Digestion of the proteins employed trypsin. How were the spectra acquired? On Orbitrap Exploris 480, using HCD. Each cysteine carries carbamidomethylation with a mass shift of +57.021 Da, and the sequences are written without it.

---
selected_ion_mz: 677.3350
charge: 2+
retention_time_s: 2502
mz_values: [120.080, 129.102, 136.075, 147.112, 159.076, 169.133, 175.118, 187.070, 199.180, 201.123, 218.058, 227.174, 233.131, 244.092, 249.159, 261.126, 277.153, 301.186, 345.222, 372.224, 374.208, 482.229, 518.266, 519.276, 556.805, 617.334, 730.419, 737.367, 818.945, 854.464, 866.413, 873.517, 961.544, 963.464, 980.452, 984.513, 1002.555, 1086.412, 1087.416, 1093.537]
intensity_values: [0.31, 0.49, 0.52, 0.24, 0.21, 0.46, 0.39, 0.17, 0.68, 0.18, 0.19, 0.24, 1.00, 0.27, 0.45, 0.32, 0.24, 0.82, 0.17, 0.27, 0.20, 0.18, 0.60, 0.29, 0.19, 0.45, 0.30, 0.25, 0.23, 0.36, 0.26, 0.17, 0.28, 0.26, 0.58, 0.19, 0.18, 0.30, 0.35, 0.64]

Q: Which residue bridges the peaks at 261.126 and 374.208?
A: The separation is 113.082, consistent with leucine or isoleucine (L/I) at residue mass 113.084.

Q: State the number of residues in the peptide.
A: 11 residues long.

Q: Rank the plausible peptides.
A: M[Oxidation]ILNETAWFGR - firm, 99%

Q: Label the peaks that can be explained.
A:
y1 +R	175.118
y6	737.367
y7 +E	866.413
y8 +N	980.452
y9 +L	1093.537
b2 +M[Oxidation]I	261.126
b3 +L	374.208
a2	233.131
Imm-F	120.080

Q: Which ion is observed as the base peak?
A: Ion: a2. m/z: 233.131. Corresponds to the first 2 residues (MI), charge 1+, minus CO.

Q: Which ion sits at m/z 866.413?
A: m/z 866.413 is due to y7, that is, the last 7 residues (ETAWFGR), charge 1+.

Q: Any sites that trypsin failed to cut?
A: Missed cleavages: none.